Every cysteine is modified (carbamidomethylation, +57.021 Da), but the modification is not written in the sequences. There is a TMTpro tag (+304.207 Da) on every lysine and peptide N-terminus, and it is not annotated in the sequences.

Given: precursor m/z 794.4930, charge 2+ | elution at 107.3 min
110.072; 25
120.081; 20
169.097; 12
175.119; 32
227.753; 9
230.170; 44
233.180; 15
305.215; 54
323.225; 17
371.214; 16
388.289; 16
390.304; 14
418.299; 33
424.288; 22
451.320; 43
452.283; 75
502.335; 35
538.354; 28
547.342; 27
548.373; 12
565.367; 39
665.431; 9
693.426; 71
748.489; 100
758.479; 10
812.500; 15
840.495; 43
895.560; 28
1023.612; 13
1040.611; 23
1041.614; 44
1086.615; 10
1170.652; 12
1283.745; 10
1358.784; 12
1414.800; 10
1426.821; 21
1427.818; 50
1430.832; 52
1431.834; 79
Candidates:
- FIQFPLSK (secure, 99%)
Mods: only the fixed ones; Error: +2.1 ppm; Cleavages seen: 6 of 7; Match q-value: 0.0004; Protein: Beta-1,3-galactosyl-O-glycosyl-glycoprotein beta-1,6-N-acetylglucosaminyltransferase 3 (GCNT3, O95395); Organism: Homo sapiens; Observed mass: 1586.971 Da
Fragment assignments: imm F (120.08), cleaved tag (305.22), a1 (424.29), y1 (451.32), b1 (452.28), y2 (538.35), b2 (565.37), a3 (665.43), b3 (693.43), y4 (748.49), a4 (812.50), b4 (840.50), y5 (895.56), y6 (1023.61)

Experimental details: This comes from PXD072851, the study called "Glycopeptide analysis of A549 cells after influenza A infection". Experimental condition: organism: Homo sapiens; influenza A virus; strain: A549; material: cells; fraction: F13. Cleavage enzyme: trypsin. Fragmented by HCD.